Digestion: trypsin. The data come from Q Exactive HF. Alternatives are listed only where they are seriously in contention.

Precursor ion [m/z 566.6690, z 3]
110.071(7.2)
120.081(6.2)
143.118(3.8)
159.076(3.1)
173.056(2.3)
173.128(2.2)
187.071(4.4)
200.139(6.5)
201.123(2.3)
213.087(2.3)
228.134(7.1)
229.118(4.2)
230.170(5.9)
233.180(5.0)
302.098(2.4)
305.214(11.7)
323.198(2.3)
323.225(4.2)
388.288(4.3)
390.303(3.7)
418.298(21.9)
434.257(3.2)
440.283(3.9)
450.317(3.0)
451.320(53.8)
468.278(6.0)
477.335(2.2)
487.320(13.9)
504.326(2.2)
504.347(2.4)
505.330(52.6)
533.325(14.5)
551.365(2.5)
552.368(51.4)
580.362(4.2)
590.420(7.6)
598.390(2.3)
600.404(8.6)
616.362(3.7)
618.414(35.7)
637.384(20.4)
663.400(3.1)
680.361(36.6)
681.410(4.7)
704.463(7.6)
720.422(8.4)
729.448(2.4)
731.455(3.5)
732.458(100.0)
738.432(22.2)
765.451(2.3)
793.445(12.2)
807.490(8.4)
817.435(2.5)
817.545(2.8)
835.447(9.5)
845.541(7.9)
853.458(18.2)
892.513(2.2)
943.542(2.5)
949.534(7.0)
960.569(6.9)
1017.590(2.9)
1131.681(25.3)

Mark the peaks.
451.32 y1 +K[TMTpro], 552.37 y2 +T, 681.41 y3 +E, 738.43 y4 +G, 853.46 y5 +D, 418.30 b1 +[TMTpro]-L, 505.33 b2 +S, 618.41 b3 +I, 732.46 b4 +N, 845.54 b5 +I, 960.57 b6 +D, 1017.59 b7 +G, 663.40 y3-18, 720.42 y4-18, 835.45 y5-18, 487.32 b2-18, 600.40 b3-18, 943.54 b6-17, 390.30 a1, 477.34 a2, 590.42 a3, 704.46 a4, 817.55 a5, 159.08 internal GE-28, 173.06 internal DG, 173.13 internal SI-28, 187.07 internal GE, 200.14 internal IN-28, 201.12 internal SI, 228.13 internal IN, 229.12 internal ID, 302.10 internal DGE, 305.21 cleaved tag

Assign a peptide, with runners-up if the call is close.
[TMTpro]-LSINIDGETK[TMTpro]
Chance of being right: 99%

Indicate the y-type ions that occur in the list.
y1, y2, y3, y4 and y5.

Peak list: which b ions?
b1, b2, b3, b4, b5, b6 and b7.

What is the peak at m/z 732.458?
The peak at m/z 732.458 is the ion b4, which here means the first 4 residues (LSIN), charge 1+.

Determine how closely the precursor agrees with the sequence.
By calculation the m/z is 566.6692, which means an error of -0.3 ppm.